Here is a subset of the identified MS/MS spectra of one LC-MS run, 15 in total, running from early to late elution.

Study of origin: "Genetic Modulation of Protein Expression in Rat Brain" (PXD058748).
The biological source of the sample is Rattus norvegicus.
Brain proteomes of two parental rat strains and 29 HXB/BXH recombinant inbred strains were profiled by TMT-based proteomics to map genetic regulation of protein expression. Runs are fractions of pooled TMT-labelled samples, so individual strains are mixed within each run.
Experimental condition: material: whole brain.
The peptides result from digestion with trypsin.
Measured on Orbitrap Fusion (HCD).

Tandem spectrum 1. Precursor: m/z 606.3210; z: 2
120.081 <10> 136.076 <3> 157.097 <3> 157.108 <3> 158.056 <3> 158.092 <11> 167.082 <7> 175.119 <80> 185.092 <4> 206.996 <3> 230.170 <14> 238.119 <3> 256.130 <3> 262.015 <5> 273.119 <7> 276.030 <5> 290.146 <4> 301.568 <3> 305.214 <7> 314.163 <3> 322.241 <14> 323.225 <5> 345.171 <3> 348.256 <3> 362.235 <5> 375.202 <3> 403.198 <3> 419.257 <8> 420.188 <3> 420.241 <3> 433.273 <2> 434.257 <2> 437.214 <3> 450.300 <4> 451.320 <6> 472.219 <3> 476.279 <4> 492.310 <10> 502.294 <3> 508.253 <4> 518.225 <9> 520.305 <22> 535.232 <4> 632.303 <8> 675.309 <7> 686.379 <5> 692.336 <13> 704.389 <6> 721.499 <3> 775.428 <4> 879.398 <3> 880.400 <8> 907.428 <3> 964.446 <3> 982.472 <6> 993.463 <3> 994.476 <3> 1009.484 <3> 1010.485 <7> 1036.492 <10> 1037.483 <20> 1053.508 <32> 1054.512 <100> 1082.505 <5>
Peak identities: imm F 120.081, y1-H2O 157.108, y1-NH3 158.092, y1 175.119, internal GTP-H2O 238.119, internal GTP 256.130, y2-NH3 273.119, y2 290.146, tag ion 305.214, b1 362.235, internal PSAF 403.198, b2 419.257, y3-NH3 420.188, y3 437.214, a3 492.310, b3-H2O 502.294, y4 508.253, internal PSAFD 518.225, b3 520.305, y6-NH3 675.309, b5-H2O 686.379, y6 692.336, b5 704.389, b6 775.428
Rank 1: (tmtpro)-GGTPSAFDR
Chance of being right: 0.99
Intensity explained: 42%; Order taken from the database: P4-S5

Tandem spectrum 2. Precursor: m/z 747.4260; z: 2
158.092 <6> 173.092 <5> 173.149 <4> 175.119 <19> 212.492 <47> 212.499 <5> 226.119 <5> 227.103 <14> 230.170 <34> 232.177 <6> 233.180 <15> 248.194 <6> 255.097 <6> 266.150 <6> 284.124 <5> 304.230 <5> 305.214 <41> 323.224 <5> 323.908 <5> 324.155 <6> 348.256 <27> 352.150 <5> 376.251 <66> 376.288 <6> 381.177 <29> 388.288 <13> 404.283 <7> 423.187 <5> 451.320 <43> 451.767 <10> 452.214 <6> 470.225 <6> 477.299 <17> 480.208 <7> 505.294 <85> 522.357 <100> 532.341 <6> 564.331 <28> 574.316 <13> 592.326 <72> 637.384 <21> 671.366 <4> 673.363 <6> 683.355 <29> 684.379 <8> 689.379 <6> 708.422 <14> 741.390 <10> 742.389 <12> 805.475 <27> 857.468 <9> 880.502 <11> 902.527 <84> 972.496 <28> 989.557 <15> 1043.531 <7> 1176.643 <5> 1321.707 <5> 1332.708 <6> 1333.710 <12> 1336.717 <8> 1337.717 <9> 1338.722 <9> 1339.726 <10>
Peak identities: internal PPA 266.150, internal PAD 284.124, tag ion 305.214, a1 348.256, b1 376.251, internal PPAD 381.177, y1 451.320, y6(2+) 451.767, internal PPADA 452.214, a2 477.299, b2 505.294, y2 522.357, a3 564.331, b3-H2O 574.316, b3 592.326, y3 637.384, b4-H2O 671.366, b4 689.379, y4 708.422, y5 805.475, b6 857.468, y6 902.527, b7 972.496, y7 989.557, b8 1043.531
Rank 1: (tmtpro)-AESPPADAK(tmtpro)
Chance of being right: 0.99
Intensity explained: 66%; Order taken from the database: none

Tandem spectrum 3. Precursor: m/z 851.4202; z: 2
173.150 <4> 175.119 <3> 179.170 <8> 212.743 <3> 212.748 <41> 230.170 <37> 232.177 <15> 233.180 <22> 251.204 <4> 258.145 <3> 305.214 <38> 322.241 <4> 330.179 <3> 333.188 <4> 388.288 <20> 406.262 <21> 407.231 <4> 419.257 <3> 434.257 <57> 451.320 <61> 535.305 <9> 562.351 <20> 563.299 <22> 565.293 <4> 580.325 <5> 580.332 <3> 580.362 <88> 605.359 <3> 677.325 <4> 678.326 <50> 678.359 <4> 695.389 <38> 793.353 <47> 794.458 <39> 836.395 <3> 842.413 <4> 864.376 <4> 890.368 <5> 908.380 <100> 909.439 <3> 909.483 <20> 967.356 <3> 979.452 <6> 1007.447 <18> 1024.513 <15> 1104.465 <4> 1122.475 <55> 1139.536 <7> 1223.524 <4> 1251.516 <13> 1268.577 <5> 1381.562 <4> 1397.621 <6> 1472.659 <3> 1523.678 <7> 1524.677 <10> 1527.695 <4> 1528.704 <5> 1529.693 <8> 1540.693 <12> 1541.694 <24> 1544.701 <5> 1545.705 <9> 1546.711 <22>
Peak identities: tag ion 305.214, a1 406.262, b1 434.257, y1 451.320, a2 535.305, y2-H2O 562.351, b2 563.299, y2 580.362, b3 678.326, y3-NH3 678.359, y3 695.389, b4 793.353, y4 794.458, parent-H2O(2+) 842.413, b5-H2O 890.368, b5 908.380, y5 909.483, a6 979.452, b6 1007.447, y6 1024.513, b7-H2O 1104.465, b7 1122.475, y7 1139.536, a8 1223.524, b8 1251.516, y8 1268.577
Rank 1: (tmtpro)-EEDDDVDEK(tmtpro)
Chance of being right: 0.99
Intensity explained: 69%; Source protein: 17S U2 SnRNP complex component HTATSF1 (Htatsf1, A6KSQ2); Taxon: Rattus norvegicus; Order taken from the database: none

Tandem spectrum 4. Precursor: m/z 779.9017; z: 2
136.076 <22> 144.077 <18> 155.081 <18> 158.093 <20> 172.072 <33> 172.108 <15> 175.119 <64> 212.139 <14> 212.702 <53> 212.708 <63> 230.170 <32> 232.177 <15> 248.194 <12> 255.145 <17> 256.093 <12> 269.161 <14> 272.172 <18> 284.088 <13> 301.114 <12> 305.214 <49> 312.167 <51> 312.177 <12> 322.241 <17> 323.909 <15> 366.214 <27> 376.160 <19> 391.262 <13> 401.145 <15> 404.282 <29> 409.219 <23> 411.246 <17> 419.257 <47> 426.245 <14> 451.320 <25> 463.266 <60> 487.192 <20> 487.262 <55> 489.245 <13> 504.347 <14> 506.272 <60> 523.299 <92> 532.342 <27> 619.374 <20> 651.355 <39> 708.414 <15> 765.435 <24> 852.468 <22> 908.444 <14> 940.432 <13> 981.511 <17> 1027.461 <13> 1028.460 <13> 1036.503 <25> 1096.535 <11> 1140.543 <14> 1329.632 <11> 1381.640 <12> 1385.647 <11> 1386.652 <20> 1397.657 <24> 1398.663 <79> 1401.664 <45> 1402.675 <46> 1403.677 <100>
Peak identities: y1-NH3 158.093, y1 175.119, y2-NH3 255.145, y2 272.172, tag ion 305.214, y3-NH3 312.167, a1 391.262, y4-NH3 409.219, b1 419.257, y4 426.245, a2 504.347, y5-NH3 506.272, y5 523.299, b2 532.342, b3 619.374, y6 651.355, b5 908.444, y8 940.432, y9 1027.461, y9 13C 1028.460, b6 1036.503, y10 1140.543
Rank 1: (tmtpro)-NLSC(cam)EQPPGPR
Chance of being right: 0.99
Intensity explained: 37%; Source protein: Family with sequence similarity 13, member C (Fam13c, A0ABK0LGU6); Taxon: Rattus norvegicus; Order taken from the database: C4-E5, P8-G9

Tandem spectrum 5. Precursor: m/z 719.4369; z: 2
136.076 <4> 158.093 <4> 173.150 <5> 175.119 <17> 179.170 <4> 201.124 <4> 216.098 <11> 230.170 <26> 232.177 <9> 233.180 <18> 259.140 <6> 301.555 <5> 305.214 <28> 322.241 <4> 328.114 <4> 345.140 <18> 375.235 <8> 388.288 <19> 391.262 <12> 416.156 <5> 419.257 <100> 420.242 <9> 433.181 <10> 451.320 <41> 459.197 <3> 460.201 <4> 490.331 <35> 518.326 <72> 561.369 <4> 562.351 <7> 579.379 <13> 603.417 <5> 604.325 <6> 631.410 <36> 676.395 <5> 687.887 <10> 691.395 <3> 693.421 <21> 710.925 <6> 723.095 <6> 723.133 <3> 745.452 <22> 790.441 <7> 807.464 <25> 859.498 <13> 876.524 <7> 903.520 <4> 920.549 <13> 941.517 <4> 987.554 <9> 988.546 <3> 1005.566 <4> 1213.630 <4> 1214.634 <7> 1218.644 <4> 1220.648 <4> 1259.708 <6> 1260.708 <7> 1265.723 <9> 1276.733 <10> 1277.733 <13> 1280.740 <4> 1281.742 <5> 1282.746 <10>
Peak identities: tag ion 305.214, a1 391.262, b1 419.257, y1 451.320, a2 490.331, b2 518.326, y2-H2O 561.369, y2-NH3 562.351, y2 579.379, a3 603.417, b3 631.410, y3-NH3 676.395, y3 693.421, parent-NH3(2+) 710.925, b4 745.452, y4-NH3 790.441, y4 807.464, b5 859.498, y5-NH3 903.520, y5 920.549, b6 987.554
Rank 1: (tmtpro)-NVINNQK(tmtpro)
Chance of being right: 0.99
Intensity explained: 59%; Source protein: Phospholipid-transporting ATPase (Atp9a, A0A8I6GI47); Taxon: Rattus norvegicus; Order taken from the database: none

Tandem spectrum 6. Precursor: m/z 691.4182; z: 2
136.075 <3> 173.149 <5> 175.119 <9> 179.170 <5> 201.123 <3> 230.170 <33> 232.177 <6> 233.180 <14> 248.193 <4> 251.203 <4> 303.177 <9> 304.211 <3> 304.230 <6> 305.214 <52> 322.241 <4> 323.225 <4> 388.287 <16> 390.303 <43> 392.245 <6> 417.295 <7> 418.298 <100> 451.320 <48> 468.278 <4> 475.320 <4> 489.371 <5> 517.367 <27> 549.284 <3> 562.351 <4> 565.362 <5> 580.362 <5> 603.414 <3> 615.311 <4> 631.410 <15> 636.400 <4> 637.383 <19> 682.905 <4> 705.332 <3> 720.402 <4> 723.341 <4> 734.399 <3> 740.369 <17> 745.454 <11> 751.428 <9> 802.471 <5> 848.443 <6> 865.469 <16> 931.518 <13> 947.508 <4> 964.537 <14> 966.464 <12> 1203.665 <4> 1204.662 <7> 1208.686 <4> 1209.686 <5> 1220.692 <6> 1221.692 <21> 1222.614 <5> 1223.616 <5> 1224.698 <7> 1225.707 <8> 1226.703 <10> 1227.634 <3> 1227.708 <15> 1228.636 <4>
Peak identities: tag ion 305.214, a1 390.303, b1 418.298, y1 451.320, a2 489.371, b2 517.367, y2-H2O 562.351, y2 580.362, a3 603.414, b3 631.410, y3 637.383, parent-NH3(2+) 682.905, y4-NH3 734.399, b4 745.454, y4 751.428, b5 802.471, y5-NH3 848.443, y5 865.469, b6 931.518, y6-NH3 947.508, y6 964.537
Rank 1: (tmtpro)-LVNNGEK(tmtpro)
Chance of being right: 0.99
Intensity explained: 57%; Order taken from the database: none

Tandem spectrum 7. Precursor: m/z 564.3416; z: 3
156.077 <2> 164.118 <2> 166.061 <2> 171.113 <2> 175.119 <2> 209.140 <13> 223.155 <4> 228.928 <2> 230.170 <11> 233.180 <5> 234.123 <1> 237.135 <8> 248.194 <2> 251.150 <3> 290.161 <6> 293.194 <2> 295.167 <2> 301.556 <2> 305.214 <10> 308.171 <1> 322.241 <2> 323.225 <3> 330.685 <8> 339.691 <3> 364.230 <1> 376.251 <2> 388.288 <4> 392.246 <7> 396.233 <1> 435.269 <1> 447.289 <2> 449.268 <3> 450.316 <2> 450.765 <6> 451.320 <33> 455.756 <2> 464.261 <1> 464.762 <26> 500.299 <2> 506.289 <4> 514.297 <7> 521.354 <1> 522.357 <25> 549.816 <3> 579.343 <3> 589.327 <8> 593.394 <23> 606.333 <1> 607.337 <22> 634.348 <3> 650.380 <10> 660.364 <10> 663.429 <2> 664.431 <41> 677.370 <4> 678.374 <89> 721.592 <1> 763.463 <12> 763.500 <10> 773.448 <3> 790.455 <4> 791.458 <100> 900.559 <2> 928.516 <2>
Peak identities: internal VA 171.113, internal HV-CO 209.140, internal LH-CO 223.155, internal HV 237.135, internal LH 251.150, tag ion 305.214, internal HVA 308.171, b1 392.246, b2 449.268, y1 451.320, b7-H2O(2+) 455.756, b7(2+) 464.762, b3 506.289, b8(2+) 514.297, y2 522.357, b9(2+) 549.816, a4 579.343, b4-H2O 589.327, y3 593.394, b4 607.337, a5 650.380, b5-H2O 660.364, y4 664.431, b5 678.374, a6 763.463, y5 763.500, b6-H2O 773.448, b6 791.458, y6 900.559, b7 928.516
Rank 1: (tmtpro)-SGGTALHVAAAK(tmtpro)
Chance of being right: 0.99
Intensity explained: 83%; Source protein: Protein phosphatase 1 regulatory subunit 12A (Ppp1r12a, Q10728); Taxon: Rattus norvegicus; Order taken from the database: none

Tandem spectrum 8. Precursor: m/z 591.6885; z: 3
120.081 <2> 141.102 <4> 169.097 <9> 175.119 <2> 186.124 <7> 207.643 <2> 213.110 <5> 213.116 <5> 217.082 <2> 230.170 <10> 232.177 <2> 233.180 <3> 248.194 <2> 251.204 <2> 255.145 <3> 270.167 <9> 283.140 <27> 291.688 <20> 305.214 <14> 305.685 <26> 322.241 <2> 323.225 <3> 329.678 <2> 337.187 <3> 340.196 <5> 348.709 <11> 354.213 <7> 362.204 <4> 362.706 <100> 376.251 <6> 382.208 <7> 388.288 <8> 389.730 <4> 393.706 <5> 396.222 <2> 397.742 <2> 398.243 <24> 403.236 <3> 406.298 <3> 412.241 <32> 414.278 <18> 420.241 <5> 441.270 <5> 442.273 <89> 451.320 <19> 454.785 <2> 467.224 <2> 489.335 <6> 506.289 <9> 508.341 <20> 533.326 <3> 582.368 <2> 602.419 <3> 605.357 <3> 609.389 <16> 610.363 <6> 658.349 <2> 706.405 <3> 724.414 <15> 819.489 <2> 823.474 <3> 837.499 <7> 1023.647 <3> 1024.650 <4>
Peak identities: internal PA-CO 141.102, internal PA 169.097, internal DT 217.082, b2(2+) 270.167, internal PAN 283.140, tag ion 305.214, b3(2+) 305.685, b4(2+) 362.706, internal PANV 382.208, b5-H2O(2+) 403.236, b5(2+) 412.241, a1 414.278, internal VILD 441.270, b1 442.273, y1 451.320, y2 508.341, a3 582.368, y3 609.389, b3 610.363, y4-H2O 706.405, y5-H2O 819.489, b5 823.474, y5 837.499
Rank 1: (tmtpro)-HPANVILDTGK(tmtpro)
Chance of being right: 0.99
Intensity explained: 66%; Order taken from the database: L7-D8

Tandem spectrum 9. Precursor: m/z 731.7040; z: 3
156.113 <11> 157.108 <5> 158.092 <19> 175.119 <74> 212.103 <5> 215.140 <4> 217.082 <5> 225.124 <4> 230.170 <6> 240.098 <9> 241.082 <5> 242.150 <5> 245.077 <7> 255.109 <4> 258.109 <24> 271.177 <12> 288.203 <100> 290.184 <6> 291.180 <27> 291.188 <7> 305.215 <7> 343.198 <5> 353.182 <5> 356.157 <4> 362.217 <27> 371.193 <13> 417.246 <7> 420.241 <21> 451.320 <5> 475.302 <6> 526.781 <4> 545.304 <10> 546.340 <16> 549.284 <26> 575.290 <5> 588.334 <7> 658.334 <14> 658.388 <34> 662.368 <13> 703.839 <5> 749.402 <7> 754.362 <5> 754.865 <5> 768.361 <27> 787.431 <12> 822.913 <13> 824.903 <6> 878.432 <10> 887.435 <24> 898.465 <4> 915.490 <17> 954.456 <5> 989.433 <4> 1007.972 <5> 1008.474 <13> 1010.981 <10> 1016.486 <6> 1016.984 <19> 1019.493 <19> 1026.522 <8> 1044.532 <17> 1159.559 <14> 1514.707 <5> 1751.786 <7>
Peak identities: y1-H2O 157.108, y1-NH3 158.092, y1 175.119, internal SE 217.082, internal EQ-H2O 240.098, internal LQ 242.150, internal DE 245.077, internal EQ 258.109, y2-NH3 271.177, y2 288.203, tag ion 305.215, internal QEL-H2O 353.182, internal QEL 371.193, y3 417.246, b1 420.241, y4 545.304, b2 549.284, b7(2+) 575.290, y10(2+) 658.334, y5 658.388, b3 662.368, b9(2+) 703.839, b4 749.402, b10(2+) 768.361, y6 787.431, y13(2+) 822.913, b11(2+) 824.903, y14(2+) 887.435, y7-NH3 898.465, y7 915.490, y8-H2O 1026.522, y8 1044.532, y9 1159.559, y12-NH3 1514.707
Rank 1: (tmtpro)-DELSERDEQELQEIR
Chance of being right: 0.99
Intensity explained: 68%; Source protein: Dual serine/threonine and tyrosine protein kinase (Dstyk, Q6XUX2); Taxon: Rattus norvegicus; Order taken from the database: none

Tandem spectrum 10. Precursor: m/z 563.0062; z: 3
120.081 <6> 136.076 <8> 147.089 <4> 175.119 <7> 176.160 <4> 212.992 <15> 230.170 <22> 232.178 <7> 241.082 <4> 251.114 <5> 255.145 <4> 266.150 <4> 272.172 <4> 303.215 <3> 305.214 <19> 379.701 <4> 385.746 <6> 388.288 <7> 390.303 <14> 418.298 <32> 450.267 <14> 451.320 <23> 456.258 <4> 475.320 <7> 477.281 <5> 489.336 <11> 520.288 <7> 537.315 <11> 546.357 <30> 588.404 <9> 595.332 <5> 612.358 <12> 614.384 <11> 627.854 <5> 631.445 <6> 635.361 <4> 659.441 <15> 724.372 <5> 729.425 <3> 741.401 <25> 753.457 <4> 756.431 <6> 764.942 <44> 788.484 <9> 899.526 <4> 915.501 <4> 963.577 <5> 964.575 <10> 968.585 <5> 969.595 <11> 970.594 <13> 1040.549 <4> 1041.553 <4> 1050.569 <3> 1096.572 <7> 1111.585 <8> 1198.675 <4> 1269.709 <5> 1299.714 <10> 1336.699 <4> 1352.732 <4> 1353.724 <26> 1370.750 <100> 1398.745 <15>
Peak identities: imm Y 136.076, tag ion 305.214, y3(2+) 385.746, a1 390.303, b1 418.298, y4(2+) 450.267, y1 451.320, b2 489.336, b7(2+) 537.315, b3 546.357, y2 614.384, a4 631.445, y8(2+) 635.361, b4 659.441, y3-NH3 753.457, b5 788.484, y4 899.526, y7 1198.675, y8 1269.709
Rank 1: (tmtpro)-LAGIEERYK(tmtpro)
Chance of being right: 0.99
Intensity explained: 33%; Source protein: Spectrin beta chain (Sptbn1, A6JQC5); Taxon: Rattus norvegicus; Order taken from the database: none

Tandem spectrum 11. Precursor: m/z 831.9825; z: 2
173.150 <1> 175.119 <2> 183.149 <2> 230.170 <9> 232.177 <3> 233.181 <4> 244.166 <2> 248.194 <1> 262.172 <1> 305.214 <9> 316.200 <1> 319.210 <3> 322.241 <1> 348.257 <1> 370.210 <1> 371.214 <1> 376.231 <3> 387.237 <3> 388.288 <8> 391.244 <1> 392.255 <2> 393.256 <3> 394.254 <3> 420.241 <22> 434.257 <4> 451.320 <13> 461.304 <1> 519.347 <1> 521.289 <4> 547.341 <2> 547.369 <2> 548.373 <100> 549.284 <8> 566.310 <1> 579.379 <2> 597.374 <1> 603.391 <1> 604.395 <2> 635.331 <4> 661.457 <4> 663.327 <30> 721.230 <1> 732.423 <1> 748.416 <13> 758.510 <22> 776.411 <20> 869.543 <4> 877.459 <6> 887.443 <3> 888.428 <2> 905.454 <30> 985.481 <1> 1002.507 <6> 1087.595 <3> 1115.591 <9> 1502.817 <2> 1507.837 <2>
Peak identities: tag ion 305.214, b1 420.241, y1 451.320, a2 521.289, y2 548.373, b2 549.284, a3 635.331, y3 661.457, b3 663.327, a4 748.416, y4 758.510, b4 776.411, y5-H2O 869.543, a5 877.459, b5-H2O 887.443, b5-NH3 888.428, b5 905.454, b6-NH3 985.481, b6 1002.507, a7 1087.595, b7 1115.591
Rank 1: (tmtpro)-DENLEPLPK(tmtpro)
Chance of being right: 0.99
Intensity explained: 80%; Order taken from the database: none

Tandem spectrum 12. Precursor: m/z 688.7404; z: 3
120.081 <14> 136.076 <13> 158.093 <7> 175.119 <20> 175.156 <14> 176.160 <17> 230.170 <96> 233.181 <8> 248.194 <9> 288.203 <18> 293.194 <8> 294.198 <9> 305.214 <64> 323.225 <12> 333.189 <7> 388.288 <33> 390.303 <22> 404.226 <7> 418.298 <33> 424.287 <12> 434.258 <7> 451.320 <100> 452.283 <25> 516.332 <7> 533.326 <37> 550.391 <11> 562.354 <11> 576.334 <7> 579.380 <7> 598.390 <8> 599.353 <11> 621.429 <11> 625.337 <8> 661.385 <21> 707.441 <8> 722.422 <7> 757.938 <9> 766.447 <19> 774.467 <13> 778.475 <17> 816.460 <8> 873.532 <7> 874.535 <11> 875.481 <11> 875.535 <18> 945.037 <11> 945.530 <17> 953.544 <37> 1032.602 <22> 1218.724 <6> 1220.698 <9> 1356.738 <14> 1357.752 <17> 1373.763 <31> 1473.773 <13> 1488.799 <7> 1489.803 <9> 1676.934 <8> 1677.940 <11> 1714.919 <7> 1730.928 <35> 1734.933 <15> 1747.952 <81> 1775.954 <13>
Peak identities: tag ion 305.214, a1 390.303, b1 418.298, y1 451.320, b2 533.326, y2-NH3 562.354, y2 579.380, b3 661.385, y3 707.441, y10-NH3(2+) 757.938, y10(2+) 766.447, b4 774.467, y4 778.475, y5-NH3 874.535, parent(2+) 1032.602
Rank 1: (tmtpro)-IDQLNRELAQQK(tmtpro)
Chance of being right: 0.99
Intensity explained: 33%; Source protein: MICOS complex subunit Mic60 (Immt, Q3KR86); Taxon: Rattus norvegicus; Order taken from the database: N5-L8

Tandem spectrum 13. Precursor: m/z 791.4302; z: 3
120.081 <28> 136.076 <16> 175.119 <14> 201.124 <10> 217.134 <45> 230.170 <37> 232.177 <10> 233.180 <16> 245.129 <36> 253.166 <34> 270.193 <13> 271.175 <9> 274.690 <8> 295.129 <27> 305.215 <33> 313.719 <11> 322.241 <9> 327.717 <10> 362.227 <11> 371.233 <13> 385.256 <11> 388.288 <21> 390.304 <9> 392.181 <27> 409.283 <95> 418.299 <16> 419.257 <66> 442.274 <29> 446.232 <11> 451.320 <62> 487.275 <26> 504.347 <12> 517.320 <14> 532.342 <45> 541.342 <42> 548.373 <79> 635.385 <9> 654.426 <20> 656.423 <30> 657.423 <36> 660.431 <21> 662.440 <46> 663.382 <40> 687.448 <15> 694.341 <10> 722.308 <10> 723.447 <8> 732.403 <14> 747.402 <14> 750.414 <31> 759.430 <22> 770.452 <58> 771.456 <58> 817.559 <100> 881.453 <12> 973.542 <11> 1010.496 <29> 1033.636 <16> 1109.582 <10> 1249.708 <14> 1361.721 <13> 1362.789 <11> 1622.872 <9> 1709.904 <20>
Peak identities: internal IR 270.193, y2(2+) 274.690, tag ion 305.215, y4(2+) 409.283, b1 419.257, y1 451.320, a2 504.347, y6(2+) 517.320, b2 532.342, y2 548.373, a3 635.385, b3 663.382, y3-NH3 687.448, b4-H2O 732.403, b4 750.414, y4 817.559, b5 881.453, b6 1010.496, y6 1033.636, y8 1249.708, y9 1362.789, y11 1622.872, y12 1709.904
Rank 1: (tmtpro)-NLMSMELTDTDIRPK(tmtpro)
Chance of being right: 0.99
Intensity explained: 45%; Source protein: RING-type E3 ubiquitin transferase (Dzip3, D4A1V8); Taxon: Rattus norvegicus; Order taken from the database: T8-D9, T10-D11, I12-R13

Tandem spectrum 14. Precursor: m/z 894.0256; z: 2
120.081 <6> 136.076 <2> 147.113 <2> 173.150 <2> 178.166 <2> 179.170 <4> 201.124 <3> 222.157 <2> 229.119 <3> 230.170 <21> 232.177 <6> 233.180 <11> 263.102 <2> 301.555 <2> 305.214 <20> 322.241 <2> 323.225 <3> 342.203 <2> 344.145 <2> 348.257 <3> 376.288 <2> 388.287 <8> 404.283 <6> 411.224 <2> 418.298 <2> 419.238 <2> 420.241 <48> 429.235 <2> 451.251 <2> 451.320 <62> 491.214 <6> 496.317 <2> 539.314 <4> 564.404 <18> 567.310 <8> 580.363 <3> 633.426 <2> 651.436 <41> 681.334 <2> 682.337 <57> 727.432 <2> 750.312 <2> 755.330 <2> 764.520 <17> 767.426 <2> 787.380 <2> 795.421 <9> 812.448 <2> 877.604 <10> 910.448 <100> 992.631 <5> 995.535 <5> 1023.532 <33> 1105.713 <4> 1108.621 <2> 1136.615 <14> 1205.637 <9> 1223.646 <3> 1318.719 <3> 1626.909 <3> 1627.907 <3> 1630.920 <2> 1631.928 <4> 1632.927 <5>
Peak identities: imm F 120.081, internal IS 201.124, internal DL 229.119, internal FD 263.102, tag ion 305.214, internal LDI 342.203, internal DLD 344.145, b1 420.241, internal DIIS 429.235, y1 451.320, internal FDLD 491.214, a2 539.314, y2 564.404, b2 567.310, y3-H2O 633.426, y3 651.436, b3 682.337, y4 764.520, a4 767.426, b4 795.421, y5 877.604, b5 910.448, y6 992.631, a6 995.535, b6 1023.532, y7 1105.713, a7 1108.621, b7 1136.615, b8-H2O 1205.637, b8 1223.646, b9-H2O 1318.719
Rank 1: (tmtpro)-DFDLDIISLK(tmtpro)
Chance of being right: 0.99
Intensity explained: 81%; Order taken from the database: none

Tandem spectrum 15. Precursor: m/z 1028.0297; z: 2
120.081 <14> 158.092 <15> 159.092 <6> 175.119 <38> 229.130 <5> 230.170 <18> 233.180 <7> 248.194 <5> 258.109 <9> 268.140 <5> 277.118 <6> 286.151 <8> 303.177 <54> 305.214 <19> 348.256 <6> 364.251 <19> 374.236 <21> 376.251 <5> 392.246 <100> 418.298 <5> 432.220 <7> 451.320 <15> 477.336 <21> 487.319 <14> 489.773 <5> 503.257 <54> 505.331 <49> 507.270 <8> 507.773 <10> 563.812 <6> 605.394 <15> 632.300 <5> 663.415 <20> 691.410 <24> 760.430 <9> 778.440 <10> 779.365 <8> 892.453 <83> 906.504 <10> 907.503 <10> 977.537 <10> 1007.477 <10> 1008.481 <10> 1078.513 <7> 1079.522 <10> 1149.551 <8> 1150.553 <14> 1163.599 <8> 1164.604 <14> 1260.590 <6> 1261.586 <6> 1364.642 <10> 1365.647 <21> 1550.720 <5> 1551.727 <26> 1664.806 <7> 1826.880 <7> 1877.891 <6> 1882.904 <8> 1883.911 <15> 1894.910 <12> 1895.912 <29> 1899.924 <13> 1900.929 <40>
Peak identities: imm F 120.081, y1-NH3 158.092, imm W 159.092, y1 175.119, y2-NH3 229.130, internal AAD 258.109, internal FE 277.118, y3-NH3 286.151, y3 303.177, tag ion 305.214, a1 364.251, b1 392.246, y4 432.220, a2 477.336, b2-H2O 487.319, y5 503.257, b2 505.331, y6 632.300, a3 663.415, b3 691.410, b4-H2O 760.430, b4 778.440, y7 779.365, y8 892.453, b5 906.504, b5 13C 907.503, b6 977.537, y9 1007.477, y9 13C 1008.481, y10 1078.513, y10 13C 1079.522, y11 1149.551, b8 1163.599, y12-NH3 1260.590, y12-NH3 13C 1261.586, y13 1364.642, y14 1550.720
Rank 1: (tmtpro)-SLWSQAADLFEAEGAR
Chance of being right: 0.99
Intensity explained: 67%; Source protein: Glutamyl-tRNA(Gln) amidotransferase subunit A, mitochondrial (Qrsl1, Q5FWT5); Taxon: Rattus norvegicus; Order taken from the database: G14-A15